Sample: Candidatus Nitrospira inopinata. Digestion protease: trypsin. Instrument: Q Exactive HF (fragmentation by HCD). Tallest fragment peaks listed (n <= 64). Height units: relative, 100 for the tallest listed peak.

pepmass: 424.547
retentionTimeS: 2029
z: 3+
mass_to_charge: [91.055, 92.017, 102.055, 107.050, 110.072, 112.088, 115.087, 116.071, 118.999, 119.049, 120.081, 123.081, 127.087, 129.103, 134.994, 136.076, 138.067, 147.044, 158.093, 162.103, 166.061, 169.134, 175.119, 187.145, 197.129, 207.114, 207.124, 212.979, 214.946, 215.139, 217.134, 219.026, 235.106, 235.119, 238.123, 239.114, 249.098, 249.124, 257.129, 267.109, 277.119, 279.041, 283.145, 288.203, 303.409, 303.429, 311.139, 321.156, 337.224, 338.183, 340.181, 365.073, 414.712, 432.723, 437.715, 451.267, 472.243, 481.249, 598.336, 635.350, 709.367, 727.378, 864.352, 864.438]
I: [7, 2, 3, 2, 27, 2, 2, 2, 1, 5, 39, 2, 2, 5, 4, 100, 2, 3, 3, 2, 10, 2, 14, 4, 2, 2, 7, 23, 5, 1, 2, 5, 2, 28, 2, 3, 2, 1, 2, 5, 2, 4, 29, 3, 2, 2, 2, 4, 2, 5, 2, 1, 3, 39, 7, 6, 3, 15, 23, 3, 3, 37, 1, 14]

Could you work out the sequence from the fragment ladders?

The neutral mass calculated from the precursor m/z 424.547 and charge 3+ is 1270.619 Da.

Reading the y ions from the C-terminus, with water plus a proton (19.018) as the start:
y1 175.119: +156.101 = R
y2 338.183: +163.064 = Y
y3 451.267: +113.084 = L/I
y4 598.336: +147.069 = F
y5 727.378: +129.042 = E
y6 864.438: +137.060 = H
Delta (MH+ - last y): 407.19 = a gap that this step does not resolve

These steps get as far as (407.19 Da)HEFLYR, leaving the gaps open. Read L as L or I.

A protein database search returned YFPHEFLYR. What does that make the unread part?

- YFP: calculated 407.185, observed 407.19
The peptide's calculated mass is 1270.613 Da.

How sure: 99%
Fragment assignments: {"imm. E": 102.055, "imm. H": 110.072, "imm. R-NH3": 112.088, "imm. F": 120.081, "imm. Y": 136.076, "y1-NH3+": 158.093, "y1+": 175.119, "int(PH-CO)": 207.124, "int(PH)": 235.119, "int(HE-CO)": 239.114, "int(HE-H2O)": 249.098, "int(EF-CO)": 249.124, "int(HE)": 267.109, "int(EF)": 277.119, "a2+": 283.145, "b2+": 311.139, "y2-NH3+": 321.156, "y2+": 338.183, "y6++": 432.723, "y3+": 451.267, "y7-H2O++": 472.243, "y7++": 481.249, "y4+": 598.336, "y5-H2O+": 709.367, "y5+": 727.378, "y6+": 864.438}